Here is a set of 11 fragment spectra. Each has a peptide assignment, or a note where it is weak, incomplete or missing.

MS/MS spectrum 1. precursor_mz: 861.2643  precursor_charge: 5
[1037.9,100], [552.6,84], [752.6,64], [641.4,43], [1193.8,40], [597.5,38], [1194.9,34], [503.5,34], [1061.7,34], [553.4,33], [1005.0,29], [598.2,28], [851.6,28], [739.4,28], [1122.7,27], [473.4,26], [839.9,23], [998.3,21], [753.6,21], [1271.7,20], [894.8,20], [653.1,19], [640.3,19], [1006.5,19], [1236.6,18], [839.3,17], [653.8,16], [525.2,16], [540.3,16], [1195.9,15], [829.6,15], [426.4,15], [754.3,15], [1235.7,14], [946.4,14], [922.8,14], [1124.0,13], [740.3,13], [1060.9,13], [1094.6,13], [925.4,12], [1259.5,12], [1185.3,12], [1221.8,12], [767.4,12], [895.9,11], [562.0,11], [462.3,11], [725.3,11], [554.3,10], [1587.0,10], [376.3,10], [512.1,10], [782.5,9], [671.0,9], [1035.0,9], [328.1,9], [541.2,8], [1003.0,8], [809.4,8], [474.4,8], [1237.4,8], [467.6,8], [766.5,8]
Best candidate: [TMT6plex]-VPNLVVATVAPQLQQPPLQQHQQQQTS[Phospho]PVVVS[Phospho]PK[TMT6plex]
Posterior probability: 85%
Competing matches: [TMT6plex]-VPNLVVATVAPQLQQPPLQQHQQQQT[Phospho]SPVVVS[Phospho]PK[TMT6plex], 10%
PTMs: a TMT 6/10/11-plex tag on the N-terminus, phosphorylation on S27, phosphorylation on S32 and a TMT 6/10/11-plex tag on K34; Molecular formula: C180[13C]8H313N49[15N]2O59P2; Precursor mass error: +2.5 ppm
Fragment assignments for the first candidate: y1 at 376.3; y2 at 473.4; y3 at 640.3; y4 at 739.4; b3 at 540.3; b5 at 752.6; b6 at 851.6; b9 at 1122.7; b10 at 1193.8; b10++ at 597.5; b13++ at 766.5; y4-H3PO4 at 641.4; y8-H3PO4++ at 552.6; b21-H2O++ at 1235.7; b2 or b6++ at 426.4; y2 isotope at 474.4; y4 isotope at 740.3; b5 isotope at 753.6; b10 isotope at 1194.9

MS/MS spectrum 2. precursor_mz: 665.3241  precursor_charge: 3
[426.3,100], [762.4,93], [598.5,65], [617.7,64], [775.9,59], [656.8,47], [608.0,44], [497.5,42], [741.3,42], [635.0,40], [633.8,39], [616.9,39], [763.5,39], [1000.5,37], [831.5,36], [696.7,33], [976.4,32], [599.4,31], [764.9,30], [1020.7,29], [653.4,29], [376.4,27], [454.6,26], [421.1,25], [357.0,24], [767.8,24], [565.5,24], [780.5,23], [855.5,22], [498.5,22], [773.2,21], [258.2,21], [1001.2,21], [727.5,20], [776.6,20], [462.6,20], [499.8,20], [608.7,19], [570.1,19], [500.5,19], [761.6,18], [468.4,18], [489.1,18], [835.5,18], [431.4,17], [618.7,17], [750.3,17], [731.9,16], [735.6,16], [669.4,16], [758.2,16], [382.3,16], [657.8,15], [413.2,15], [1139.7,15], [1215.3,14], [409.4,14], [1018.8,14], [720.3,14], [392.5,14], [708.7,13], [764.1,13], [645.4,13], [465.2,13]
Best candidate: [TMT6plex]-NSPAT[Phospho]PVYQETAPGPR
Posterior probability: 70%
Competing matches: [TMT6plex]-NS[Phospho]PATPVYQETAPGPR, 25%
Fragment assignments for the first candidate: y4 at 426.3; y5 at 497.5; y6 at 598.5; y7 at 727.5; y8 at 855.5; y9 at 1018.8; y11++ at 608.0; b2 at 431.4; b5 at 780.5; b7 at 976.4; b8 at 1139.7; b5-H2O at 762.4; b12-H2O++ at 775.9; b5-H2O isotope at 763.5

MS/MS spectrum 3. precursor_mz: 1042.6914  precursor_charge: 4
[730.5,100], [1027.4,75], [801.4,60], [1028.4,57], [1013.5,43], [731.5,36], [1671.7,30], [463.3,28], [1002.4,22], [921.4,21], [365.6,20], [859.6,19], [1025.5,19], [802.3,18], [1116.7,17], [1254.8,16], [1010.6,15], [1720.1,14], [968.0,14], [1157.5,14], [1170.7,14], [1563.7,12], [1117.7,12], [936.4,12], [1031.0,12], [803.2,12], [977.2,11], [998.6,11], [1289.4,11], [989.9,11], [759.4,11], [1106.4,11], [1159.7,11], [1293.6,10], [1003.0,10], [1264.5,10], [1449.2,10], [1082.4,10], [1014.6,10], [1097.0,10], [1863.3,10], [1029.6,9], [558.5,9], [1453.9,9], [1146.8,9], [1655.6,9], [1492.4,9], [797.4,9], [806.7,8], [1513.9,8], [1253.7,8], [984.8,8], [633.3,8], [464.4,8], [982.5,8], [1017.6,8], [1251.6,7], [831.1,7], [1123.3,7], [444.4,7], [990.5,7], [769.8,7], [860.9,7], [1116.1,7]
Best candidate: [TMT6plex]-DVNNEPEPEEAEDYS[Phospho]DGQSEGQGS[Phospho]VAGEEPGLSK[TMT6plex]
Posterior probability: 25%
Competing matches: [TMT6plex]-DVNNEPEPEEAEDYS[Phospho]DGQS[Phospho]EGQGSVAGEEPGLSK[TMT6plex], 25%; [TMT6plex]-DVNNEPEPEEAEDY[Phospho]SDGQS[Phospho]EGQGSVAGEEPGLSK[TMT6plex], 15%; [TMT6plex]-DVNNEPEPEEAEDY[Phospho]SDGQSEGQGS[Phospho]VAGEEPGLSK[TMT6plex], 15%
Fragment assignments for the first candidate: y2 at 463.3; y4 at 633.3; y5 at 730.5; y6 at 859.6; y9 at 1116.7; y17++ at 984.8; y18++ at 1013.5; y22++ at 1293.6; b2 at 444.4; b5 at 801.4; b7 at 1027.4; b9 at 1253.7; b11 at 1453.9; b29++ at 1720.1; y25-H2O++ at 1449.2; b7-NH3 at 1010.6; b3 or y3-H2O at 558.5; y2 isotope at 464.4; y5 isotope at 731.5; b5 isotope at 802.3; b7 isotope at 1028.4; y9 isotope at 1117.7

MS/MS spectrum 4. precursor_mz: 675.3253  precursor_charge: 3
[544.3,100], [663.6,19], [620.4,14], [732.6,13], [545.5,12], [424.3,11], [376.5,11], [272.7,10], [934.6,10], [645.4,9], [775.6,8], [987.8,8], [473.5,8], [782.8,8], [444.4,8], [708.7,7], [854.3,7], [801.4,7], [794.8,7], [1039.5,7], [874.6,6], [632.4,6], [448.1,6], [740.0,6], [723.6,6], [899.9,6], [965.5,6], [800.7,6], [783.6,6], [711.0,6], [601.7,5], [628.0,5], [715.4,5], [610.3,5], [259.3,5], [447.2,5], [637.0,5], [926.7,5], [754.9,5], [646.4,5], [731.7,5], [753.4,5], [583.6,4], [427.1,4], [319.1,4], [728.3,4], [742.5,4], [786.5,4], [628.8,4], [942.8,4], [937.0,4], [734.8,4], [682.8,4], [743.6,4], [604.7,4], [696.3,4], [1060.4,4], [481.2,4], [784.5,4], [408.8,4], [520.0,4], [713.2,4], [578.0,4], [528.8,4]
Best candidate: [Acetyl]-SFFGSNTS[Phospho]LGATSTPAK[TMT6plex]
Posterior probability: 40%
Competing matches: [Acetyl]-SFFGSNTSLGAT[Phospho]STPAK[TMT6plex], 25%; [Acetyl]-SFFGS[Phospho]NTSLGATSTPAK[TMT6plex], 15%; [Acetyl]-SFFGSNT[Phospho]SLGATSTPAK[TMT6plex], 5%
Fragment assignments for the first candidate: y1 at 376.5; y3 at 544.3; y3++ at 272.7; y4 at 645.4; y5 at 732.6; y15++ at 874.6; b3 at 424.3; b4 at 481.2; b9-H3PO4 at 965.5; y3 isotope at 545.5; y4 isotope at 646.4

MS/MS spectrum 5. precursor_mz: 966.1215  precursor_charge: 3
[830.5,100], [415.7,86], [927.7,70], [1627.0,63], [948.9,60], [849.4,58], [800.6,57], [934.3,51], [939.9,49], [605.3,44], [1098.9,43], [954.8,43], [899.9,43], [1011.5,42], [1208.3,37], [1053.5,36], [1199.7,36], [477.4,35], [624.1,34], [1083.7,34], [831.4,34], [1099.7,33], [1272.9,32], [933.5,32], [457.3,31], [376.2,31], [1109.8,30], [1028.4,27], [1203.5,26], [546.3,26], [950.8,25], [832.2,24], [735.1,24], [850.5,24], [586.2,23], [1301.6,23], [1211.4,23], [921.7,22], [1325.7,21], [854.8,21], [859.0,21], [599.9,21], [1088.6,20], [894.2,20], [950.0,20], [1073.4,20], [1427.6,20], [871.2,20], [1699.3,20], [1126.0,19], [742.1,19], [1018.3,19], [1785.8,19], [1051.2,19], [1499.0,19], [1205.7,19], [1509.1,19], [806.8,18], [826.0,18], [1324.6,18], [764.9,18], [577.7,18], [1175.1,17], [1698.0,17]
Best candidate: [TMT6plex]-GASTPDLS[Phospho]IM[Oxidation]EAQATST[Phospho]PQGATK[TMT6plex]
Posterior probability: 70%
Competing matches: [TMT6plex]-GAST[Phospho]PDLSIM[Oxidation]EAQATST[Phospho]PQGATK[TMT6plex], 10%; [TMT6plex]-GASTPDLS[Phospho]IM[Oxidation]EAQATS[Phospho]TPQGATK[TMT6plex], 5%
Fragment assignments for the first candidate: y1 at 376.2; y2 at 477.4; y4 at 605.3; y6 at 830.5; y6++ at 415.7; y7 at 1011.5; y9 at 1199.7; b4 at 546.3; b11 at 1427.6; b13 at 1627.0; b14 at 1698.0; b14++ at 849.4; b15++ at 899.9; b20++ at 1175.1; y7-H3PO4++ at 457.3; b9-H3PO4 at 1053.5; b13-H3PO4++ at 764.9; b18-H2O++ at 1073.4; b20-H3PO4++ at 1126.0; prec-H3PO4+++ at 933.5; y6 isotope at 831.4

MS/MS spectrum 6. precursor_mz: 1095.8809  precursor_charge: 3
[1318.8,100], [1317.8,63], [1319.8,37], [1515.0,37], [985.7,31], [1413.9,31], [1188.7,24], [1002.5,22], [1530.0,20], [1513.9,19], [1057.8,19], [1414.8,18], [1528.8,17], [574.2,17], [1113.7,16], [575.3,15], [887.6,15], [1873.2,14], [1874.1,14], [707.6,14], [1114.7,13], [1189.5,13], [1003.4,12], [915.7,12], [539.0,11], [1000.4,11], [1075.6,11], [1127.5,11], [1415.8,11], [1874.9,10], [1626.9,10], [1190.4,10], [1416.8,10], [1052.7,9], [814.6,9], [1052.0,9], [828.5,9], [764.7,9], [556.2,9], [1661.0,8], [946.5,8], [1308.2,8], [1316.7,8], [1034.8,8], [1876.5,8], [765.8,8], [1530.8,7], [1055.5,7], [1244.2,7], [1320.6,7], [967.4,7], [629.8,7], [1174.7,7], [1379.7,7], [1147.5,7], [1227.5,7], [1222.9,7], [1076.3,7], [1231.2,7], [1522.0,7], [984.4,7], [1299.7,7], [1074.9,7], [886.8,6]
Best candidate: [TMT6plex]-ESSTLQAELEPVLMDPSVQSSSS[Phospho]PTK[TMT6plex]
Posterior probability: 80%
Competing matches: [TMT6plex]-ESSTLQAELEPVLMDPSVQSSS[Phospho]SPTK[TMT6plex], 15%
Fragment assignments for the first candidate: y5 at 828.5; y6 at 915.7; y7 at 1002.5; y10 at 1316.7; y11 at 1413.9; y11++ at 707.6; y12 at 1528.8; y14++ at 886.8; b7 at 946.5; b8 at 1075.6; b9 at 1188.7; b10 at 1317.8; b12 at 1513.9; b13 at 1626.9; b15 at 1873.2; b16++ at 985.7; y7-H2O at 984.4; y8-NH3 at 1113.7; y7 isotope at 1003.4; y8-NH3 isotope at 1114.7; b9 isotope at 1189.5; y12 isotope at 1530.0; b15 isotope at 1874.1

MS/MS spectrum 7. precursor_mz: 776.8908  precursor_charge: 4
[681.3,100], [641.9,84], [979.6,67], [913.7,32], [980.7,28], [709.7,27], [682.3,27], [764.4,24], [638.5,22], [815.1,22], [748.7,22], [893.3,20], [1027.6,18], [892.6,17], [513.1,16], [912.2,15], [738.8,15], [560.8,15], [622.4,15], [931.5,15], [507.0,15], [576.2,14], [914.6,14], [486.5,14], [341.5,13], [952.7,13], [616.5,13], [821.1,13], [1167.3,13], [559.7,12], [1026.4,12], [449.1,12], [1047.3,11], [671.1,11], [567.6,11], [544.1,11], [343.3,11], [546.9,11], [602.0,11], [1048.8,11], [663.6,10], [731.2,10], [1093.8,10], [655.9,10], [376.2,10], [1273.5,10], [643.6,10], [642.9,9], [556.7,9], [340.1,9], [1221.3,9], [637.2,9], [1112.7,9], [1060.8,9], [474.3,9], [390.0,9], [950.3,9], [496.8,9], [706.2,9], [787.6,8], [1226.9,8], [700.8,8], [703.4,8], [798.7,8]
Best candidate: [TMT6plex]-AVRPSDNISLPPTSPGNIS[Phospho]LPATS[Phospho]PAR
Posterior probability: 50%
Competing matches: [TMT6plex]-AVRPSDNISLPPTS[Phospho]PGNISLPATS[Phospho]PAR, 30%
Fragment assignments for the first candidate: y3 at 343.3; y8 at 892.6; y14++ at 764.4; y15++ at 815.1; y17++ at 912.2; y23++ at 1226.9; b10++ at 641.9; y7-H3PO4 at 681.3

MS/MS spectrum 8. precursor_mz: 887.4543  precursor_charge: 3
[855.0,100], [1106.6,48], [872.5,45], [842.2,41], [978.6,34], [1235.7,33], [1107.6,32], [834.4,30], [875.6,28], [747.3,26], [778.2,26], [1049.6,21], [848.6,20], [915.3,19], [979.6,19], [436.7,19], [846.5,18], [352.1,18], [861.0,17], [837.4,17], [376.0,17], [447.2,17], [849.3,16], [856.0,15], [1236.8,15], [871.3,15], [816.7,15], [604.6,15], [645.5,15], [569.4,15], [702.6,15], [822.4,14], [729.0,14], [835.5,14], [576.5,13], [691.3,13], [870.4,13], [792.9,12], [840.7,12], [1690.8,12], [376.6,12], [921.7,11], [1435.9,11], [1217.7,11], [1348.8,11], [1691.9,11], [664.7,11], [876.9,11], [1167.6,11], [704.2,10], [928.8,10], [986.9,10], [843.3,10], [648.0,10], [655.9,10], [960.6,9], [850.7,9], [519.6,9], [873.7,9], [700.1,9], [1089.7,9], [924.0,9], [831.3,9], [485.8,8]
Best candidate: [TMT6plex]-K[TMT6plex]DTS[Phospho]PSASIEGAGSSGNEAK[TMT6plex]
Posterior probability: 85%
Competing matches: [TMT6plex]-K[TMT6plex]DT[Phospho]SPSASIEGAGSSGNEAK[TMT6plex], 10%
PTMs: a TMT 6/10/11-plex tag on the N-terminus, a TMT 6/10/11-plex tag on K1, phosphorylation on S4 and a TMT 6/10/11-plex tag on K20; Molecular formula: C99[13C]12H186N26[15N]3O43P; Precursor mass error: +3.8 ppm
Fragment assignments for the first candidate: y2 at 447.2; y3 at 576.5; y5 at 747.3; y6 at 834.4; y7 at 921.7; y8 at 978.6; y9 at 1049.6; y10 at 1106.6; y11 at 1235.7; y12 at 1348.8; y13 at 1435.9; y16 at 1690.8; b2 at 702.6; b10++ at 778.2; b12++ at 842.2; b13++ at 870.4; b4-H3PO4 at 872.5; b4-H3PO4++ at 436.7; b9-H3PO4++ at 664.7; b10-H3PO4++ at 729.0; b12-H3PO4++ at 792.9; prec-H3PO4+++ at 855.0; y6 isotope at 835.5; y8 isotope at 979.6; y11 isotope at 1236.8; y16 isotope at 1691.9

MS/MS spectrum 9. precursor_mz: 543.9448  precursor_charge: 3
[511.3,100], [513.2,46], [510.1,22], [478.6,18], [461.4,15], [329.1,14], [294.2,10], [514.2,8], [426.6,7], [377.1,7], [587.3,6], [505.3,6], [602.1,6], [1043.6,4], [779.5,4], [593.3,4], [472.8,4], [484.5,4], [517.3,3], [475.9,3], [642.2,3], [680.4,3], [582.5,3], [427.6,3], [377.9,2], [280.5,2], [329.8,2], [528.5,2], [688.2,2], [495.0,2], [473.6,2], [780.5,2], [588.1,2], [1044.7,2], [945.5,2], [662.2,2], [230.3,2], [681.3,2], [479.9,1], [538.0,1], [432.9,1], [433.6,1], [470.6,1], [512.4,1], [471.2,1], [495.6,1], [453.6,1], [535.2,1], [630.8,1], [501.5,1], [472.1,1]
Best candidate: [TMT6plex]-K[TMT6plex]PS[Phospho]VS[Phospho]PSPGR
Posterior probability: 75%
Competing matches: [TMT6plex]-K[TMT6plex]PS[Phospho]VSPS[Phospho]PGR, 20%
Fragment assignments for the first candidate: y3 at 329.1; y5 at 513.2; y6 at 680.4; y7 at 779.5; y9 at 1043.6; b1 at 587.3; b1++ at 294.2; b4++ at 475.9; y6-H3PO4 at 582.5; b3-H3PO4++ at 377.1; b5-H3PO4++ at 510.1; prec-H3PO4+++ at 511.3; y5 isotope at 514.2; y7 isotope at 780.5; y9 isotope at 1044.7

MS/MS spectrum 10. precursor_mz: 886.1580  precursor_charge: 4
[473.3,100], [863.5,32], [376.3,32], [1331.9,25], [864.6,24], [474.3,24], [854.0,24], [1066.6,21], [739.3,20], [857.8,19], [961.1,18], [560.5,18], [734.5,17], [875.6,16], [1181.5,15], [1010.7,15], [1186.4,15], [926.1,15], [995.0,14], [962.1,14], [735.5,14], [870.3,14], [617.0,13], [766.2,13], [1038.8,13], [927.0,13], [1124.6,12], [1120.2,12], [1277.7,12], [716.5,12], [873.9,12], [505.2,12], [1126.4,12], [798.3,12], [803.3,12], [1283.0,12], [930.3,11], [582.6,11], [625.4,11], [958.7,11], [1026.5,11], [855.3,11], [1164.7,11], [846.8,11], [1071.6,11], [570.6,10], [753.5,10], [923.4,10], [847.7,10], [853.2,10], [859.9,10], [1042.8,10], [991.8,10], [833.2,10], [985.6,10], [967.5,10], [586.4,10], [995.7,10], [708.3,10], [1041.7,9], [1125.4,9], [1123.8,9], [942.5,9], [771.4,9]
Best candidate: [TMT6plex]-SGSVSSFPDALDENNTSSGLNS[Phospho]PTDS[Phospho]LPK[TMT6plex]
Posterior probability: 80%
Competing matches: [TMT6plex]-SGSVSSFPDALDENNTSSGLNS[Phospho]PT[Phospho]DSLPK[TMT6plex], 5%
Fragment assignments for the first candidate: y1 at 376.3; y2 at 473.3; y3 at 586.4; y4 at 753.5; y7 at 1066.6; b4 at 560.5; b6 at 734.5; b10 at 1164.7; b11 at 1277.7; b15++ at 875.6; b16++ at 926.1; b19++ at 1041.7; b7-H2O at 863.5; y2 isotope at 474.3

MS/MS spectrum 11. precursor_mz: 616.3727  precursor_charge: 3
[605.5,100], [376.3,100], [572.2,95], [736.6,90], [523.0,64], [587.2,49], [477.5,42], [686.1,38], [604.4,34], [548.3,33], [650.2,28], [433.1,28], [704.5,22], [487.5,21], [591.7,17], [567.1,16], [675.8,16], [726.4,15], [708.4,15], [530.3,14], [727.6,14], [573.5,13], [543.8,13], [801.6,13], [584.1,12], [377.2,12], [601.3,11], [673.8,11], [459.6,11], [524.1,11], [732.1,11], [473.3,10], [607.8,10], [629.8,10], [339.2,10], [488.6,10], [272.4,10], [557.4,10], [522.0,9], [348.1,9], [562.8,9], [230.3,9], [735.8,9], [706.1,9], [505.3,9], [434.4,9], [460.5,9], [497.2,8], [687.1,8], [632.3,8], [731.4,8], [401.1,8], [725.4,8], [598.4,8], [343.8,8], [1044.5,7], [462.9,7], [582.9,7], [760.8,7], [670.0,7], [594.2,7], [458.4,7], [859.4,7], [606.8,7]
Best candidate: [TMT6plex]-TSVATVAGGAVVGATK[TMT6plex]
Posterior probability: 99%
PTMs: a TMT 6/10/11-plex tag on the N-terminus and a TMT 6/10/11-plex tag on K16; Molecular formula: C75[13C]8H145N19[15N]2O25; Precursor mass error: +1.8 ppm; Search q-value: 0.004
Fragment assignments: y1 at 376.3; y2 at 477.5; y3 at 548.3; y4 at 605.5; y5 at 704.5; b7 at 859.4; b9++ at 487.5; b10 at 1044.5; b10++ at 523.0; b11++ at 572.2; b14++ at 686.1; b15++ at 736.6; y10++ or y3-H2O at 530.3; y1 isotope at 377.2

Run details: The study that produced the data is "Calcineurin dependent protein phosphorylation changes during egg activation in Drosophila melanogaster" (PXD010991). Species sampled: Drosophila melanogaster. The study examines how the calcium-activated phosphatase calcineurin regulates protein phosphorylation and abundance during egg stimulation in Drosophila. Mature oocytes and activated unfertilized eggs from control females and from females with germline calcineurin perturbation (CanB2 knockdown or constitutively active CnA) were compared by TMT10plex-labelled global proteomics and TiO2-enriched phosphoproteomics. Experimental condition: material: mature oocytes and activated unfertilized eggs (mixed in TMT set); extract: global proteome (high-pH reversed-phase fractions combined); mixed conditions: control and calcineurin-perturbed germline, oocyte and activated egg. Proteolysis: trypsin. The experiment used Orbitrap Fusion as its mass spectrometer. MS2 resolution: low (0.5 m/z tolerance).